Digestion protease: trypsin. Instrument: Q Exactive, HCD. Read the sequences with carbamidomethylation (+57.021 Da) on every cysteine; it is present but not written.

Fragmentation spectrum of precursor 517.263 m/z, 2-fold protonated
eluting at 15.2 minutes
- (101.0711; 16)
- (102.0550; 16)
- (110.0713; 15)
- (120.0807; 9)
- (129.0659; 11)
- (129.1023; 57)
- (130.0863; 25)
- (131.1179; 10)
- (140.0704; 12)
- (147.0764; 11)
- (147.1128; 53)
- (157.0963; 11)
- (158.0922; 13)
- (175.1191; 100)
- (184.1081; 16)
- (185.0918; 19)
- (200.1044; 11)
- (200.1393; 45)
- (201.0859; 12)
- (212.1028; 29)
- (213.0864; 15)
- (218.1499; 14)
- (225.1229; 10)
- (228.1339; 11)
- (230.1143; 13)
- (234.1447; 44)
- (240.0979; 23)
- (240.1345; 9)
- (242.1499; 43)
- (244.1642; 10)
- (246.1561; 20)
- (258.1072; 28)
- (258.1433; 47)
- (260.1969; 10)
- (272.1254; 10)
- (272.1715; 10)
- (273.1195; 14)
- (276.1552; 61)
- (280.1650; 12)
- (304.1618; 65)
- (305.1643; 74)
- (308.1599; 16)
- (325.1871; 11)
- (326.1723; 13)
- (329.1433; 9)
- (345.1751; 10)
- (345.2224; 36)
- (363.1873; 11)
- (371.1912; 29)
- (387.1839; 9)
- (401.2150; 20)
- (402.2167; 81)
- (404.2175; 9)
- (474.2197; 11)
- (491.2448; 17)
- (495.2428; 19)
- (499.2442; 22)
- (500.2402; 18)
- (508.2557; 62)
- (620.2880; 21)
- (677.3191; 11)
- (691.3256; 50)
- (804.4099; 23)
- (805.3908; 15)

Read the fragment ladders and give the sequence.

Precursor: m/z 517.263; charge: 2+; neutral mass: 1032.511 Da.

With water plus a proton (19.018) as the starting point, the y ladder from the C-terminus reads:
y1 147.1128: +128.0950 = K
y2 234.1447: +87.0319 = S
y3 363.1873: +129.0426 = E
y4 491.2448: +128.0575 = Q
y5 620.2880: +129.0432 = E
y6 691.3256: +71.0376 = A
y7 804.4099: +113.0843 = L/I
Step from the last y ion to MH+: 229.11 = possibly Q + T (order not shown)

Result: (229.11 Da)LAEQESK, incomplete where a mass is shown. Mass does not tell L from I, so L stands for either.

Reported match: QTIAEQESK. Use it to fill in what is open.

QT weighs 229.106, for the gap of 229.11.
The whole peptide comes to 1032.509 Da, against 1032.511 measured.

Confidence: confident, 99%
Fragment matches:
y1	147.1128
y2	234.1447
y3	363.1873
y4	491.2448
y5	620.2880
y6	691.3256
y7	804.4099
b2	230.1143
y1-H2O	129.1023
y1-NH3	130.0863
y3-H2O	345.1751
y4-NH3	474.2197
b2-H2O	212.1028
b2-NH3	213.0864
b3-H2O	325.1871
b3-NH3	326.1723
a1	101.0711
parent-H2O 2+	508.2557
int AEQ	329.1433
immonium E	102.0550